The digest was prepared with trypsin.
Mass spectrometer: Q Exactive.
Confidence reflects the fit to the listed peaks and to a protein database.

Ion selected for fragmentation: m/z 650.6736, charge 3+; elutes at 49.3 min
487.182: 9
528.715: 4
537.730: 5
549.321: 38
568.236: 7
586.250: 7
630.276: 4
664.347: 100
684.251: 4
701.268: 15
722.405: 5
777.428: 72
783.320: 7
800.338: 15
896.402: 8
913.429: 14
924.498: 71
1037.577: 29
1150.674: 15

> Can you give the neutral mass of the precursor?
The m/z less the proton mass (1.00728), all multiplied by 3, is 1948.999 Da.

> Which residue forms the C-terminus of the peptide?
The residue is arginine (R).

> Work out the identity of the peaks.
[(487.182, "internal NEQD"), (549.321, "y4"), (568.236, "b5-H2O"), (586.250, "b5"), (664.347, "y5"), (684.251, "b6-NH3"), (701.268, "b6"), (777.428, "y6"), (783.320, "b7-NH3"), (800.338, "b7"), (896.402, "b8-NH3"), (913.429, "b8"), (924.498, "y7"), (1037.577, "y8"), (1150.674, "y9")]

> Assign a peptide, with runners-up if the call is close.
{"DVNEQDVLLFIDNIFR": "99%"}

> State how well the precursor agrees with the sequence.
Calculated m/z: 650.6704; error: +4.9 ppm.